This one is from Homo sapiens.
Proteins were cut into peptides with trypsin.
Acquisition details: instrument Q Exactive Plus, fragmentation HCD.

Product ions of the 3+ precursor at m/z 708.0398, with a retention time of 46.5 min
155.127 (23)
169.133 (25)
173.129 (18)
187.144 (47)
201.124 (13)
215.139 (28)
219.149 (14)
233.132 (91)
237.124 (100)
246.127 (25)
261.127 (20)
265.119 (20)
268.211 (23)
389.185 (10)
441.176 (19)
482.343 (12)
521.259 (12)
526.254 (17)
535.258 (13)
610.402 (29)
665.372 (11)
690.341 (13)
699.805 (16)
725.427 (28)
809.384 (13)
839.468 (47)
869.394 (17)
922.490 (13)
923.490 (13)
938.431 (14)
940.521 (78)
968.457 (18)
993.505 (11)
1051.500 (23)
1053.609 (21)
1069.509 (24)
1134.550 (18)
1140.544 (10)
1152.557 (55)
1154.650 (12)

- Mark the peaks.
  155.127 (y1 +K[+8.0142]), 268.211 (y2 +L), 482.343 (y4 +TI), 610.402 (y6 +GA), 725.427 (y7 +D), 839.468 (y8 +N), 940.521 (y9 +T), 1053.609 (y10 +I), 1154.650 (y11 +T), 261.127 (b2 +M[+15.9949]I), 389.185 (b3 +Q), 869.394 (b8), 968.457 (b9 +V), 1069.509 (b10 +T), 535.258 (b10^2+), 923.490 (y9-NH3), 922.490 (y18-H2O^2+), 1051.500 (b10-H2O), 526.254 (b10-H2O^2+), 690.341 (b13-H2O^2+), 233.132 (a2), 173.129 (VT-CO internal), 187.144 (TI-CO internal), 201.124 (VT internal), 215.139 (TI internal)

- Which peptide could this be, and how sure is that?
  M[+15.9949]IQDGK[+8.0142]GDVTITNDGATILK[+8.0142]
Reliability: 0.99
Alternative assignments: n/a

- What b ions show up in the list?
  b2, b3, b8, b9 and b10.

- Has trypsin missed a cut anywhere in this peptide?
  Missed cleavages: none.

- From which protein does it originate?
  T-complex protein 1 subunit delta (CCT4, P50991), residues 60 to 79.

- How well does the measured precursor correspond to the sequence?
  Calc. m/z 708.0392, error +0.8 ppm.